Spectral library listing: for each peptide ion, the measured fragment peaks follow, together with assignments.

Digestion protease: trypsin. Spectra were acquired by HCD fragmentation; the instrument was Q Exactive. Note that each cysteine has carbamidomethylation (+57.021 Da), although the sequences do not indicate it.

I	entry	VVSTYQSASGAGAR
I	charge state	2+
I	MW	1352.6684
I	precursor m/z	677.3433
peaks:
(96.87 8)
(102.06 24)
(120.08 4)
(128.39 4)
(130.05 8)
(136.08 22) imm. Y
(148.06 22)
(171.08 6) ST-18 internal
(171.15 100) a(2)
(175.12 11) y(1)
(189.09 6) ST internal
(199.14 64) b(2)
(237.12 5) TY-28 internal
(241.08 5)
(245.08 19)
(259.09 14)
(265.12 4) TY internal
(268.17 6) b(3)-18
(270.15 4)
(286.18 13) b(3)
(292.13 14) YQ internal
(303.18 11) y(3)
(334.14 14) STY-18 internal
(351.20 9)
(352.15 4) STY internal
(369.21 19) b(4)-18
(374.12 4)
(393.70 5) y(9)-18^2
(431.24 17) y(5)
(433.21 7)
(451.22 6) VSTY internal
(475.23 4) y(10)-18^2
(475.72 7) y(10)-17^2
(480.21 5) STYQ internal
(484.23 8) y(10)^2
(485.22 5)
(518.27 34) y(6)
(522.29 4)
(525.75 5) y(11)-18^2
(532.28 5) b(5)-18
(569.27 6) y(12)-18^2
(578.27 5) y(12)^2
(589.31 31) y(7)
(657.29 4)
(659.32 12)
(667.82 6)
(668.33 13)
(724.37 5)
(725.38 6)
(772.32 7)
(773.32 9)
(786.38 6) y(9)-18
(787.37 11) y(9)-17
(804.40 75) y(9)
(853.41 4)
(854.41 7)
(967.46 51) y(10)
(970.44 6)
(1068.51 23) y(11)
(1119.52 6)
(1120.51 4)
(1137.53 4) y(12)-18
(1138.53 6) y(12)-18 M+1
(1155.54 94) y(12)
Probability: 0.99

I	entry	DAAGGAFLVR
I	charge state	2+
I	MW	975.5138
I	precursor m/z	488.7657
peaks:
(70.07 38)
(72.08 75) imm. V
(74.06 12)
(84.05 9)
(84.08 15)
(86.10 100) imm. L/I
(88.04 9) a(1)
(101.07 8) AG-28 internal
(102.06 10)
(110.07 4)
(115.09 5)
(120.08 29) imm. F
(127.05 6)
(129.07 8) AG internal
(129.10 25)
(130.07 4)
(130.09 9)
(136.08 59)
(141.07 8)
(143.12 6)
(145.06 5)
(147.11 13)
(157.13 6)
(159.08 56) a(2)
(159.09 6)
(171.11 6)
(171.15 21)
(175.12 28) y(1)
(183.15 4)
(185.13 5)
(185.16 7)
(186.09 5) AGG internal
(187.07 76) b(2)
(187.11 5)
(197.13 8)
(199.14 12)
(201.12 13)
(204.13 6)
(207.11 8)
(213.09 12)
(235.11 6)
(242.15 6)
(258.11 12) b(3)
(274.19 5) y(2)
(361.18 8)
(376.15 5)
(387.27 7) y(3)
(447.19 5)
(504.28 5)
(534.34 14) y(4)
(564.27 5)
(565.28 5)
(588.27 9)
(588.82 7)
(589.33 6)
(605.38 5) y(5)
(657.33 14)
(662.40 17) y(6)
(664.34 7)
(675.34 5)
(719.42 48) y(7)
(776.43 8)
(777.43 15)
(790.46 29) y(8)
Probability: 0.99

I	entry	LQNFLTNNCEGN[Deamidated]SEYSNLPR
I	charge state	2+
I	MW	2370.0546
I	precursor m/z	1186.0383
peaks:
(175.12 19) y(1)
(234.12 8) NF-28 internal
(242.15 36) b(2)
(262.12 18) NF internal
(272.17 95) y(2)
(356.19 32) b(3)
(375.20 25) NFL internal
(385.26 20) y(3)
(458.24 15)
(475.27 22) a(4)
(476.25 8)
(486.23 14) b(4)-17
(499.30 15) y(4)
(503.26 37) b(4)
(571.32 8)
(586.33 43) y(5)
(588.35 11) a(5)
(599.32 11) b(5)-17
(616.35 20) b(5)
(672.31 8)
(690.31 10)
(717.40 9) b(6)
(749.39 35) y(6)
(789.38 13)
(796.39 10)
(807.39 7)
(814.41 10) b(7)-17
(828.50 8)
(860.43 10) y(7)-18
(878.44 23) y(7)
(879.43 8)
(928.45 10) b(8)-17
(965.47 45) y(8)
(1065.97 8)
(1080.50 27) y(9)
(1136.54 13)
(1137.52 54) y(10)
(1151.55 9)
(1167.62 12)
(1168.54 19)
(1169.01 18)
(1176.59 9)
(1177.06 11)
(1177.53 26) p-17^2
(1265.59 9)
(1266.56 27) y(11)
(1277.61 8)
(1336.68 8)
(1337.20 7)
(1425.61 14)
(1426.59 36) y(12)
(1522.76 7)
(1540.63 48) y(13)
(1586.78 17)
(1591.78 9)
(1637.65 11) y(14)-17
(1654.68 60) y(14)
(1656.71 7)
(1738.71 17) y(15)-17
(1755.72 100) y(15)
(1851.82 8)
(1868.80 34) y(16)
(2015.88 14) y(17)
(2129.94 10) y(18)
Probability: 0.99